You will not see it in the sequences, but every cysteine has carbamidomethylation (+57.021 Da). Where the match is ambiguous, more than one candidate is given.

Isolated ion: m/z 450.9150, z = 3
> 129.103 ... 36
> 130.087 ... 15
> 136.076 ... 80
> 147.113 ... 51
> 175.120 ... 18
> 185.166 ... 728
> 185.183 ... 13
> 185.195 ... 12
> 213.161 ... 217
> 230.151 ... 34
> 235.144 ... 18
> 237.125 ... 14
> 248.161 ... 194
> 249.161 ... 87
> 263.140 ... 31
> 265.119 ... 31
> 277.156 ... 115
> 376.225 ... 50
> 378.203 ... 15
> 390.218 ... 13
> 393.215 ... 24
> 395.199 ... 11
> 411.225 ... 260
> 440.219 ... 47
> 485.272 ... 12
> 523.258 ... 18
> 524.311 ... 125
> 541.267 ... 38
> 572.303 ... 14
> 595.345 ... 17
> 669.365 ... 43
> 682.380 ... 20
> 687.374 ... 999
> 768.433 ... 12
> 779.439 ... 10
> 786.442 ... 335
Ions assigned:
y1 +K: 147.113
y5: 595.345
y6 +S: 682.380
y7 +P: 779.439
y7++: 390.218
b4: 485.272
b5 +S: 572.303
b6 +P: 669.365
y1-H2O: 129.103
y1-NH3: 130.087
ID: KNLESPSSFTIK (0.85)
Matched intensity: 6%
Order taken from the database: K1-E4, S8-I11
Probable co-eluting peptide: IVYLYTK (2+, m/z 450.27): b2 213.161, y2 248.161, b3 376.225, y3 411.225, y4 524.311, y5 687.374, y6 786.442

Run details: Enzymatic digestion was performed using trypsin. Tandem mass spectra were obtained on Orbitrap Fusion Lumos by means of HCD fragmentation.